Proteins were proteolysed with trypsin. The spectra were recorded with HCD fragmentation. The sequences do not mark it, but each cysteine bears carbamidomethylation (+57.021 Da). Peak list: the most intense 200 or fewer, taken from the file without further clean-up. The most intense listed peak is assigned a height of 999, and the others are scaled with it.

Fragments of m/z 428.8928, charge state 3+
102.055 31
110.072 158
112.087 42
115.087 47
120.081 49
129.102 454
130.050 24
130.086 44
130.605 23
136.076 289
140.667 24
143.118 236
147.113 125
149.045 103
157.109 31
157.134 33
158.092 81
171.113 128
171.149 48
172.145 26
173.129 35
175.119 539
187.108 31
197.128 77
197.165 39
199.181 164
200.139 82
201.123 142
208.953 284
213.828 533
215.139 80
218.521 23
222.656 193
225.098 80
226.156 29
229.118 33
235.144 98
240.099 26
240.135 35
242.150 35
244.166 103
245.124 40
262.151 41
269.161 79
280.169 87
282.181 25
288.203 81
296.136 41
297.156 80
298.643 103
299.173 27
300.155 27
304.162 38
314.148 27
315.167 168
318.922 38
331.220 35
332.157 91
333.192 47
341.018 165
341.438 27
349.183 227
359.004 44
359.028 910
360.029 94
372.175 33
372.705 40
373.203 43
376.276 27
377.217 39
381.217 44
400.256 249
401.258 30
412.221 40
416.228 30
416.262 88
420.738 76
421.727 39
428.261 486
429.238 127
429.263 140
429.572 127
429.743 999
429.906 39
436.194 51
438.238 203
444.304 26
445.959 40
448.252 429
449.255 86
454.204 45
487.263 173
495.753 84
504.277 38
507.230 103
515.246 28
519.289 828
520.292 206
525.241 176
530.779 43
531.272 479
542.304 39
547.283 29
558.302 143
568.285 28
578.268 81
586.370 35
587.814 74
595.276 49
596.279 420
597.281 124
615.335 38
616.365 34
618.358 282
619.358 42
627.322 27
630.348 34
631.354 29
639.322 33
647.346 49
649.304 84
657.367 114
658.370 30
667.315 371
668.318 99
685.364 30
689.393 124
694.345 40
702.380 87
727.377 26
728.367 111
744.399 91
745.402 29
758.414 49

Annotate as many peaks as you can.
immonium H at 110.072; immonium R-NH3 at 112.087; y1-H2O+ at 157.109; y1-NH3+ at 158.092; y1+ at 175.119; b2+ at 225.098; AAV internal at 242.150; y2-NH3+ at 245.124; y2+ at 262.151; b3+ at 296.136; b7++ at 298.643; y3-NH3+ at 332.157; y3+ at 349.183; b5-H2O+ at 436.194; y4+ at 448.252; y4+ isotope at 449.255; b5+ at 454.204; b6-H2O+ at 507.230; y5+ at 519.289; y5+ isotope at 520.292; b6+ at 525.241; a7+ at 568.285; b7-H2O+ at 578.268; b7+ at 596.279; b7+ isotope at 597.281; y6+ at 618.358; y6+ isotope at 619.358; a8+ at 639.322; b8-H2O+ at 649.304; b8+ at 667.315; b8+ isotope at 668.318; y7+ at 689.393

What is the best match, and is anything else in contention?
  HSAASAAAVAVSSR: very strong

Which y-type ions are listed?
y1, y2, y3, y4, y5, y6 and y7.

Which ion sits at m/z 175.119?
Ion: y1+. m/z: 175.119. Corresponds to the last residue (R), charge 1+.